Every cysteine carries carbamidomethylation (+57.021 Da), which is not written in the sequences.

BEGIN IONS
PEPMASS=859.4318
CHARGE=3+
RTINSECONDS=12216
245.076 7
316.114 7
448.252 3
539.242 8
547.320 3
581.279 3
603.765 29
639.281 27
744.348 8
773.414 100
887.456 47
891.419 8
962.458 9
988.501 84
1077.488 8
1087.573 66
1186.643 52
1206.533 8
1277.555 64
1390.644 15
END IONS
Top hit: GAHLAMYFADEAIVVTNPEVSSVR
Estimated probability: 0.99
Other contenders: none
Formula: C114H178N30O36S; Theoretical neutral mass: 2575.2741 Da; Error: -0.2 ppm; Share of listed intensity explained: 100%; Backbone bonds with an ion: 14 of 23; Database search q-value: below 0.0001; Precursor neutral mass: 2575.274 Da; Residues whose order the peaks leave open: G1-M6, P18-E19, S21-R24
Peak labels: int(DE) (245.076), int(ADE) (316.114), y4 (448.252), b10++ (539.242), y5 (547.320), b6 (581.279), b11++ (603.765), b12++ (639.281), b7 (744.348), y7 (773.414), y8 (887.456), b8 (891.419), b9 (962.458), y9 (988.501), b10 (1077.488), y10 (1087.573), y11 (1186.643), b11 (1206.533), b12 (1277.555), b13 (1390.644)

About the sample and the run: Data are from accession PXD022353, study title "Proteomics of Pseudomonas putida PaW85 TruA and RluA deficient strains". Material from Pseudomonas putida KT2440 was analysed. The proteins were cleaved with trypsin. Instrument: LTQ Orbitrap XL.